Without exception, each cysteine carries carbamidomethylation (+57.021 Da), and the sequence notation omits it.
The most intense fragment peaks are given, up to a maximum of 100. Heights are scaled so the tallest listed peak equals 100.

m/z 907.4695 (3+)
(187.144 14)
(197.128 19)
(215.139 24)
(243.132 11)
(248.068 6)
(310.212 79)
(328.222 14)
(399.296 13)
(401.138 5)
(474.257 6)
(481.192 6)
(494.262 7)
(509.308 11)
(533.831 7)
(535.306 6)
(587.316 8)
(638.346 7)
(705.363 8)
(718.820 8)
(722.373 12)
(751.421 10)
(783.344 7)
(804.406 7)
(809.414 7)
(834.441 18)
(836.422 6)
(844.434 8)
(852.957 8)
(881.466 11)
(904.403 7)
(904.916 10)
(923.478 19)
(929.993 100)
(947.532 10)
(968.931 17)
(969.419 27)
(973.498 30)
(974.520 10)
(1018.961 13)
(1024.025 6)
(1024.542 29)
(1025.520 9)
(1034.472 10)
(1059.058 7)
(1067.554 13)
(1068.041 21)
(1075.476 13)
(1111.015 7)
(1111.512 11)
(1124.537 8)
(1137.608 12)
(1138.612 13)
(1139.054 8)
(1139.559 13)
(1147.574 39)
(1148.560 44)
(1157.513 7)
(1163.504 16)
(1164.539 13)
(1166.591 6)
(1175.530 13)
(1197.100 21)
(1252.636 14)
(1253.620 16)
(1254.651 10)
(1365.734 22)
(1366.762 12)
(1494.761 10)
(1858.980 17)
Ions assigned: a2 = 187.144, b2-18 = 197.128, b2 = 215.139, int(LE) = 243.132, int(CS) = 248.068, b3-18 = 310.212, b3 = 328.222, int(PGPLE) = 494.262, y4 = 509.308, b5 = 587.316, y5 = 638.346, y6 = 751.421, b8-18 = 844.434, y15^2 = 852.957, y16^2 = 881.466, y8 = 923.478, y17^2 = 929.993, y18^2 = 973.498, y19^2 = 1024.025, y9 = 1024.542, y20^2 = 1067.554, y10 = 1137.608, y10+i = 1138.612, y21-17^2 = 1139.054, y21-17^2+i = 1139.559, y21^2 = 1147.574, y22^2 = 1197.100, y11 = 1252.636, y23^2 = 1253.620, y12 = 1365.734, y13 = 1494.761, y17 = 1858.980
Shortlist:
  LTLVCSTSPGPLELDLTGDLESFKK	99%
Modifications: only the fixed ones
Elemental formula: C120H198N28O41S
Error: -4.5 ppm
Source protein: Rho GDP-dissociation inhibitor 1 (Arhgdia, G3GXB0)
Taxon: Cricetulus griseus
Stretches of unproven order: L1-T2, P11-L12, G18-D19, S22-K25

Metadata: Material from Cricetulus griseus was analysed. Recorded for this sample: strain: CHO-K1 (monoclonal antibody producing); material: cells; medium: SFM-II; treatment: temperature shift to 31 °C. Protein digestion was performed with trypsin. Instrument: Orbitrap Eclipse (fragmentation by HCD).